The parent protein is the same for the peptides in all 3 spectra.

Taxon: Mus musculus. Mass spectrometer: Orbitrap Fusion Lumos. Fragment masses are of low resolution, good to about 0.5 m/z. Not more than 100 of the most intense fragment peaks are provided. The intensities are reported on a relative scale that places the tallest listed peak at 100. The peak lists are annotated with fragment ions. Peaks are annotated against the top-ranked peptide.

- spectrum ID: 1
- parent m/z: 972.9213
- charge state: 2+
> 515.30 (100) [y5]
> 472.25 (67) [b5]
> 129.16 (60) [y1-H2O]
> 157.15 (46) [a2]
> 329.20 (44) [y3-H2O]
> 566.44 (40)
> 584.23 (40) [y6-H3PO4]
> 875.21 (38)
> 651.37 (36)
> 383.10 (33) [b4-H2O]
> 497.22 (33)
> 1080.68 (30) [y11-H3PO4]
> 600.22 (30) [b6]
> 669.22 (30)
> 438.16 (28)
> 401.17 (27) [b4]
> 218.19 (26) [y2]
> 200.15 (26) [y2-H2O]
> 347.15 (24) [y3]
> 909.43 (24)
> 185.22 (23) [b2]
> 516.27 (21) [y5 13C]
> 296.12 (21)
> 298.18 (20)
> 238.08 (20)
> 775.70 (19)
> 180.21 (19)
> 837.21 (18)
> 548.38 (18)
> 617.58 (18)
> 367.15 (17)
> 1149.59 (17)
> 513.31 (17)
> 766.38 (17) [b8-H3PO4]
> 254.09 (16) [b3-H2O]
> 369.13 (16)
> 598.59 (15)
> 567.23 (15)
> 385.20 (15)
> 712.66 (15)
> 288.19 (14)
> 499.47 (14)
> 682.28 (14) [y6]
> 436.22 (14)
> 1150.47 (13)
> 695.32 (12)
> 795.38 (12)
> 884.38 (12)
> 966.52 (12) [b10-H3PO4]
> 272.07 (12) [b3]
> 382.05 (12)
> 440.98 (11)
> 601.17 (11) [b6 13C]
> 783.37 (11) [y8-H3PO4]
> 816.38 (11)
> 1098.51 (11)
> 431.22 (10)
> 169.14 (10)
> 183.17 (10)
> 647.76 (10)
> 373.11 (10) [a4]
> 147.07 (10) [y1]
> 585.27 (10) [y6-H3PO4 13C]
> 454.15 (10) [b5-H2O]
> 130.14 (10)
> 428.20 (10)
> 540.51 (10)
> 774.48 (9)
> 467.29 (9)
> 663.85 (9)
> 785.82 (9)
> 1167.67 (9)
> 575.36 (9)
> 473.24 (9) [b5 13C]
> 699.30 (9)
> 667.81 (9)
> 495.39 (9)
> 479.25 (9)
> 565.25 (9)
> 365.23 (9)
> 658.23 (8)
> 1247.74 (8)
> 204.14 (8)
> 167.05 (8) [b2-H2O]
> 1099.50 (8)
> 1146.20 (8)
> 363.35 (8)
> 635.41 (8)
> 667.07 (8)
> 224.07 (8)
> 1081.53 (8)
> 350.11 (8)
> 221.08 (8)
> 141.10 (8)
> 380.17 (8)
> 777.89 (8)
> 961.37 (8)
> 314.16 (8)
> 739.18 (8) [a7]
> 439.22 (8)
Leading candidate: SPSEAKS[+79.9663]PAEAKS[+79.9663]PAEAK
Match probability: 0.99

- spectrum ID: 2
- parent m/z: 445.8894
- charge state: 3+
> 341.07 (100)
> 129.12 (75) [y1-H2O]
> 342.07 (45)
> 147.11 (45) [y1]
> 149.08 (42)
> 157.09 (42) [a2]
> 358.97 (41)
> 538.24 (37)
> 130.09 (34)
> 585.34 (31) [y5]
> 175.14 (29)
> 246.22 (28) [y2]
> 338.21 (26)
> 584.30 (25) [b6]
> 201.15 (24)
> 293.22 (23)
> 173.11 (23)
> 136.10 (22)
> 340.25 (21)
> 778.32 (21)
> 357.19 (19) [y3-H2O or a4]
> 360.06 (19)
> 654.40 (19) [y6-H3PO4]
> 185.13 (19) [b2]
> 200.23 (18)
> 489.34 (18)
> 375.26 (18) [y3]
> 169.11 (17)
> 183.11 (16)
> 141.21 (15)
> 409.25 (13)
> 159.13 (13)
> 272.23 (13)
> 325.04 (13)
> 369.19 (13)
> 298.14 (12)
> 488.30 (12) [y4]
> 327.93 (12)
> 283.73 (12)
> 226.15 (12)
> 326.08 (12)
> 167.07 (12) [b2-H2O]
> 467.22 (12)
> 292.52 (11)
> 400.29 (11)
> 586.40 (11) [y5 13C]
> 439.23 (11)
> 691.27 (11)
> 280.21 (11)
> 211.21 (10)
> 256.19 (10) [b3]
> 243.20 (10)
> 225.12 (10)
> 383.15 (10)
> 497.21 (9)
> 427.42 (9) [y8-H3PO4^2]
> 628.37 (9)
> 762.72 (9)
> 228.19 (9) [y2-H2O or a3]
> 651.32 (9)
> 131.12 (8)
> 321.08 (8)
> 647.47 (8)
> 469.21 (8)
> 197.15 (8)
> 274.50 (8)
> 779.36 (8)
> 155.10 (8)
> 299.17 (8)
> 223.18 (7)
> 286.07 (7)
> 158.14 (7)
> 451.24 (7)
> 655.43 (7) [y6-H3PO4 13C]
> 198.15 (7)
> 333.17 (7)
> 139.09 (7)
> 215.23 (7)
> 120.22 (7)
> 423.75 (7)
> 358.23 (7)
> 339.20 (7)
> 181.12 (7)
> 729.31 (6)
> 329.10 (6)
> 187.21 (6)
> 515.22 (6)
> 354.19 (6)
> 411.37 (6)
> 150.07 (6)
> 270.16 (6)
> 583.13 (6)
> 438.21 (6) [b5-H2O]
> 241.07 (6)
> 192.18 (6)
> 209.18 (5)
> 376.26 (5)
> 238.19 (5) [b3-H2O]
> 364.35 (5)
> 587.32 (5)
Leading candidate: SPAEAKS[+79.9663]PIEVK
Match probability: 0.90
Other possibilities: S[+79.9663]PAEAKSPIEVK 0.05

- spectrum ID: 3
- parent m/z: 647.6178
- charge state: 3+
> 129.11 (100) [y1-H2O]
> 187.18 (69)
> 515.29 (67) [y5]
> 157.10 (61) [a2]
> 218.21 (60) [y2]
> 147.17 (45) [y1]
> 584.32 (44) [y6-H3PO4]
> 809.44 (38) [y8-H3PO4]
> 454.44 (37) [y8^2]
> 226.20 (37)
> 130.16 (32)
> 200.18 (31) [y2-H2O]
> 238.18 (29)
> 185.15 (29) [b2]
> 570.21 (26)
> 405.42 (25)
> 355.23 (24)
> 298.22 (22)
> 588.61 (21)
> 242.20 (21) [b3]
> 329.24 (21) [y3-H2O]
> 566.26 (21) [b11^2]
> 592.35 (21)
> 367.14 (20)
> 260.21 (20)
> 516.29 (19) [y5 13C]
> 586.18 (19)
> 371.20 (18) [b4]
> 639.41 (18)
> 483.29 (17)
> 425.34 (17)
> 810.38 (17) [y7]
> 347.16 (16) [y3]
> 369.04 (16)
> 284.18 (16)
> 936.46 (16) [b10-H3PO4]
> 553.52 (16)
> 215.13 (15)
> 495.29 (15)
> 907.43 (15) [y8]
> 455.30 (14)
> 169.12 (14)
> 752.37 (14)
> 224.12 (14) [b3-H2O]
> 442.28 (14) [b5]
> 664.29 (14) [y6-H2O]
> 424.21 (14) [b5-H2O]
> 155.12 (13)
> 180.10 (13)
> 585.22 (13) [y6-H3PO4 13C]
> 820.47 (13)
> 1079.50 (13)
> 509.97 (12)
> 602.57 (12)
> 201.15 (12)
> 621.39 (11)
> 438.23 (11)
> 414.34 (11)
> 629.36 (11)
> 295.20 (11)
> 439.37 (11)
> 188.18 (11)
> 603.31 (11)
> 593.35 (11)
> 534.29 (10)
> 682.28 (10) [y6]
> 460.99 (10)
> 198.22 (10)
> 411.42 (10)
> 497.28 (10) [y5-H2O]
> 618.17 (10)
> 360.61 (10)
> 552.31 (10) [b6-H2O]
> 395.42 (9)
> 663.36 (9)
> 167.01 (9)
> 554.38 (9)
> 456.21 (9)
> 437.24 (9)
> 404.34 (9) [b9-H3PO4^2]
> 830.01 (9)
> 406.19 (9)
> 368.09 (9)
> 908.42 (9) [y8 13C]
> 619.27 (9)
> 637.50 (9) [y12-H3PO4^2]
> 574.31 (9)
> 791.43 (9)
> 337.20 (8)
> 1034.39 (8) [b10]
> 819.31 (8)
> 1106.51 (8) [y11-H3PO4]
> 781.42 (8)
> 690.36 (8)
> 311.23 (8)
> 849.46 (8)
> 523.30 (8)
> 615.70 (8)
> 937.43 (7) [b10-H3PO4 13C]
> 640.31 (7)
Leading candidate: SPGEAKS[+79.9663]PAEPKS[+79.9663]PAEAK
Match probability: 0.99

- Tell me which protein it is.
  Neurofilament heavy polypeptide (Nefh, P19246).

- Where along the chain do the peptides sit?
  SPSEAKSPAEAKSPAEAK (595-612), SPGEAKSPAEPKSPAEAK (679-696), SPAEAKSPIEVK (757-768).

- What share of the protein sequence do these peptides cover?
  Covered: 48 of 1090 residues = 4%.